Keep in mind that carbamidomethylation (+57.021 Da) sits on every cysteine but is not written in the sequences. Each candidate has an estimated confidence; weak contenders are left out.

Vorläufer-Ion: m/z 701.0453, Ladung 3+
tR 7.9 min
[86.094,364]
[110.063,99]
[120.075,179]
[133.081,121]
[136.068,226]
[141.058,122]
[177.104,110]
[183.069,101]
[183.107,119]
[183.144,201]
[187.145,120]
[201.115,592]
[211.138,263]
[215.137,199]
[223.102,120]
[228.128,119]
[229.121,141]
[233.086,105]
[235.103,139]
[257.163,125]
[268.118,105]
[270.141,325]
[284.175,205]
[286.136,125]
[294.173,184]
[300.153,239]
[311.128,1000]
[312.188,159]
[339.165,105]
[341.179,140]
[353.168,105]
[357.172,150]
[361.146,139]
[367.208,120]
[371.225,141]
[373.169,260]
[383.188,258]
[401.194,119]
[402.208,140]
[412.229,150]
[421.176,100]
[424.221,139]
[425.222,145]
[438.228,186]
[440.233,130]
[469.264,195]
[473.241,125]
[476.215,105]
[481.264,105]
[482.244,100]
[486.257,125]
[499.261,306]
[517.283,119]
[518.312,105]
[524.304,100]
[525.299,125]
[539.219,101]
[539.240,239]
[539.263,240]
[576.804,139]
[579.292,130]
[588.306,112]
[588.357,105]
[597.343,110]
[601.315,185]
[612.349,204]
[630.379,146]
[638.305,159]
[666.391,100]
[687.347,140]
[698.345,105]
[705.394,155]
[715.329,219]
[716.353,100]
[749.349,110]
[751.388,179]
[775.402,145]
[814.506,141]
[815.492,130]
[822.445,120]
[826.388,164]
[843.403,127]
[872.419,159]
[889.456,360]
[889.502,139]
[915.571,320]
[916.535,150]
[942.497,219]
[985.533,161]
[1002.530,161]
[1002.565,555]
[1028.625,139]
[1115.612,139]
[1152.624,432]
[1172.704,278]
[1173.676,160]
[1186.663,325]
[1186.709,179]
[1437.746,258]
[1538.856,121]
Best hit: ADLTLNSSLAILNYLNTHK
Confidence in the match: 99%
Theoretical neutral mass: 2100.1215 Da
Matched intensity: 18%
Bond coverage: 9 of 18
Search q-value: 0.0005
Neutral mass: 2100.114 Da
Fragment ions: {"86.09": "imm(L/I)", "284.18": "y2", "300.15": "b3", "367.21": "y3-H2O", "383.19": "b4-H2O", "482.24": "y4-NH3", "499.26": "y4", "612.35": "y5", "698.35": "b7-NH3", "775.40": "y6", "872.42": "y7-NH3", "889.46": "y7", "1002.53": "y8", "1115.61": "y9", "1186.66": "y10"}
Likely also present: DIGSLTLALEQLK, 2+, precursor 700.90. Ions: b4 373.17, b5 486.26, y5 630.38, y7 814.51, y9 1028.63

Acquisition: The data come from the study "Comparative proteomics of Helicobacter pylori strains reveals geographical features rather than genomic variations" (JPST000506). The sample: organism: Helicobacter pylori. Enzyme used for proteolysis: trypsin.